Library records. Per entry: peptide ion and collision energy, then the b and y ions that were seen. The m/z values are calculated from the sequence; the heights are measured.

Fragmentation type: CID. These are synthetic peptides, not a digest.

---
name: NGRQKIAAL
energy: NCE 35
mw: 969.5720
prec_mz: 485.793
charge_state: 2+
mzs: [203.139, 274.176, 292.667, 328.173, 349.209, 384.727, 387.260, 400.261, 420.246, 428.772, 456.231, 515.355, 584.326, 643.414, 697.410, 768.448, 839.485]
intensities: [170, 90, 50, 350, 440, 829, 50, 20, 999, 689, 140, 40, 410, 20, 599, 220, 80]
ann: ["y2", "y3", "b5(2+)", "b3", "b6(2+)", "b7(2+)", "y4", "y7(2+)", "b8(2+)", "y8(2+)", "b4", "y5", "b5", "y6", "b6", "b7", "b8"]

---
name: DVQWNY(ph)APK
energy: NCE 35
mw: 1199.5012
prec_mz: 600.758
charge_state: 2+
mzs: [215.103, 244.166, 315.203, 343.161, 493.710, 529.241, 543.244, 558.232, 643.283, 672.275, 858.355, 886.313, 957.350, 986.413, 1054.403]
intensities: [80, 200, 120, 210, 999, 140, 40, 120, 50, 310, 689, 100, 330, 50, 30]
ann: ["b2", "y2", "y3", "b3", "y7(2+)", "b4", "y8(2+)", "y4", "b5", "y5", "y6", "b6", "b7", "y7", "b8"]

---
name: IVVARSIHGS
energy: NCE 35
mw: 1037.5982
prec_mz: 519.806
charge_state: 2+
mzs: [163.071, 213.160, 300.130, 312.228, 313.703, 364.196, 370.245, 383.265, 413.730, 438.774, 463.264, 467.285, 500.246, 539.366, 626.398, 656.347, 727.385, 739.482, 826.453, 876.541, 925.521, 933.563]
intensities: [10, 170, 170, 40, 10, 20, 20, 10, 420, 999, 250, 659, 60, 40, 30, 80, 240, 589, 669, 60, 30, 70]
ann: ["y2", "b2", "y3", "b3", "b6(2+)", "y7(2+)", "b7(2+)", "b4", "y8(2+)", "b8(2+)", "y9(2+)", "b9(2+)", "y5", "b5", "b6", "y6", "y7", "b7", "y8", "b8", "y9", "b9"]

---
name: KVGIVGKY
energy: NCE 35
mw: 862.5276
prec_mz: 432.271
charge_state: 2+
mzs: [182.081, 228.171, 285.192, 310.176, 341.734, 367.198, 368.224, 398.276, 466.266, 497.345, 554.366, 579.350, 636.372, 682.461, 735.440]
intensities: [395, 125, 146, 83, 83, 250, 42, 229, 291, 354, 250, 42, 999, 749, 791]
ann: ["y1", "b2", "b3", "y2", "b7(2+)", "y3", "y7(2+)", "b4", "y4", "b5", "b6", "y5", "y6", "b7", "y7"]

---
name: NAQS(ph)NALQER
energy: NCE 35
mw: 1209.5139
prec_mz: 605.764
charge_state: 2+
mzs: [175.119, 186.087, 304.162, 314.146, 365.696, 432.220, 449.195, 481.144, 513.224, 545.304, 548.743, 595.187, 616.341, 666.224, 730.384, 779.308, 897.383, 907.367, 1025.441, 1036.410]
intensities: [100, 80, 549, 190, 10, 999, 40, 60, 839, 579, 759, 40, 370, 170, 200, 130, 460, 150, 50, 120]
ann: ["y1", "b2", "y2", "b3", "y6(2+)", "y3", "y7(2+)", "b4", "y8(2+)", "y4", "y9(2+)", "b5", "y5", "b6", "y6", "b7", "y7", "b8", "y8", "b9"]

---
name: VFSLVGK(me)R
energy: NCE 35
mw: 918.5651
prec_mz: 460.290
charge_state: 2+
mzs: [175.119, 237.163, 247.144, 293.705, 317.230, 334.176, 337.221, 373.234, 374.251, 410.756, 447.260, 473.319, 546.329, 586.404, 603.350, 673.436, 745.461, 820.504]
intensities: [140, 10, 180, 70, 50, 130, 470, 20, 380, 669, 70, 330, 50, 170, 10, 999, 20, 100]
ann: ["y1", "y4(2+)", "b2", "y5(2+)", "y2", "b3", "y6(2+)", "b7(2+)", "y3", "y7(2+)", "b4", "y4", "b5", "y5", "b6", "y6", "b7", "y7"]

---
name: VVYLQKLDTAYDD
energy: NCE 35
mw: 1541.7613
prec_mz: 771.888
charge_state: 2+
mzs: [249.072, 362.207, 412.135, 422.768, 470.717, 475.292, 480.282, 483.172, 530.805, 534.746, 566.324, 584.220, 591.288, 603.350, 647.856, 672.820, 699.247, 705.369, 722.354, 731.445, 812.331, 844.529, 940.426, 959.556, 1060.604, 1068.484, 1131.641, 1181.568, 1294.704, 1344.632]
intensities: [180, 180, 420, 10, 30, 170, 10, 210, 60, 30, 320, 350, 80, 310, 300, 490, 270, 829, 100, 280, 220, 450, 430, 569, 470, 340, 999, 260, 440, 320]
ann: ["y2", "b3", "y3", "b7(2+)", "y8(2+)", "b4", "b8(2+)", "y4", "b9(2+)", "y9(2+)", "b10(2+)", "y5", "y10(2+)", "b5", "b11(2+)", "y11(2+)", "y6", "b12(2+)", "y12(2+)", "b6", "y7", "b7", "y8", "b8", "b9", "y9", "b10", "y10", "b11", "y11"]

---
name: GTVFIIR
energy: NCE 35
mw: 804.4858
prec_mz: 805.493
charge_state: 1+
mzs: [258.145, 288.203, 401.287, 405.213, 518.297, 548.355, 631.381, 647.424, 748.472]
intensities: [125, 291, 583, 791, 999, 291, 146, 187, 21]
ann: ["b3", "y2", "y3", "b4", "b5", "y4", "b6", "y5", "y6"]

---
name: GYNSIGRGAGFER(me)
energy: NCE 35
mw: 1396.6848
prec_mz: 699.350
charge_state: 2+
mzs: [221.092, 318.177, 325.666, 335.135, 403.717, 422.167, 432.228, 438.720, 465.246, 467.230, 488.770, 522.267, 532.286, 535.251, 540.765, 589.307, 592.273, 593.304, 605.286, 650.326, 670.839, 748.374, 805.395, 806.427, 863.448, 876.432, 933.454, 976.532, 1063.564, 1080.522, 1209.565]
intensities: [40, 40, 10, 50, 140, 110, 50, 10, 30, 20, 170, 150, 130, 70, 30, 90, 20, 100, 30, 689, 90, 230, 60, 30, 150, 100, 90, 20, 20, 160, 999]
ann: ["b2", "y2", "y6(2+)", "b3", "y7(2+)", "b4", "y8(2+)", "b9(2+)", "y3", "b10(2+)", "y9(2+)", "y4", "y10(2+)", "b5", "b11(2+)", "y11(2+)", "b6", "y5", "b12(2+)", "y6", "y12(2+)", "b7", "b8", "y7", "y8", "b9", "b10", "y9", "y10", "b11", "b12"]

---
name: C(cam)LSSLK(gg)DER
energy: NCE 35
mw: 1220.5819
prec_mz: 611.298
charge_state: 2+
mzs: [175.119, 274.122, 304.162, 361.154, 387.709, 419.188, 431.225, 448.186, 474.741, 531.283, 561.270, 661.326, 774.410, 803.408, 861.442, 918.435, 948.474, 1047.478]
intensities: [30, 220, 619, 170, 10, 230, 50, 30, 110, 40, 50, 400, 160, 110, 310, 360, 999, 40]
ann: ["y1", "b2", "y2", "b3", "y5(2+)", "y3", "y6(2+)", "b4", "y7(2+)", "y8(2+)", "b5", "y4", "y5", "b6", "y6", "b7", "y7", "b8"]

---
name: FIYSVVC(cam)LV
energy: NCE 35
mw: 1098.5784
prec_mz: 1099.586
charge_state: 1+
mzs: [391.201, 424.223, 490.269, 511.255, 589.338, 610.324, 676.370, 709.392, 839.433, 869.423, 982.507]
intensities: [20, 40, 40, 10, 50, 150, 70, 290, 160, 410, 999]
ann: ["y3", "b3", "y4", "b4", "y5", "b5", "y6", "b6", "y7", "b7", "b8"]

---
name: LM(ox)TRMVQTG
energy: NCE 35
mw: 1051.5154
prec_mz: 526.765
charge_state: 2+
mzs: [177.087, 261.127, 305.146, 325.162, 362.174, 374.696, 404.214, 438.725, 470.223, 489.249, 518.276, 535.254, 649.316, 691.356, 748.384, 792.403, 876.443]
intensities: [137, 68, 110, 55, 27, 110, 41, 616, 68, 766, 999, 27, 82, 55, 410, 178, 616]
ann: ["y2", "b2", "y3", "b5(2+)", "b3", "b6(2+)", "y4", "b7(2+)", "y8(2+)", "b8(2+)", "b4", "y5", "b5", "y6", "b6", "y7", "b7"]

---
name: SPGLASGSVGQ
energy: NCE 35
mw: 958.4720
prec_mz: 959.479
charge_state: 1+
mzs: [303.166, 355.198, 426.235, 447.220, 513.267, 534.252, 570.288, 605.289, 657.320, 718.373, 756.389, 775.394, 813.410, 872.447]
intensities: [13, 26, 143, 39, 52, 324, 104, 246, 208, 52, 999, 363, 376, 78]
ann: ["y3", "b4", "b5", "y5", "b6", "y6", "b7", "y7", "b8", "y8", "b9", "y9", "b10", "y10"]

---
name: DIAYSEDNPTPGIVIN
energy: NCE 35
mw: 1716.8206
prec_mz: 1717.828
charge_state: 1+
mzs: [612.372, 679.293, 794.320, 810.472, 908.363, 924.515, 1005.416, 1039.542, 1106.464, 1203.516, 1255.616, 1260.538, 1373.622, 1418.680, 1472.690, 1489.717, 1585.774]
intensities: [999, 216, 162, 783, 189, 270, 54, 27, 729, 27, 135, 162, 567, 81, 405, 81, 243]
ann: ["y6", "b6", "b7", "y8", "b8", "y9", "b9", "y10", "b10", "b11", "y12", "b12", "b13", "y13", "b14", "y14", "b15"]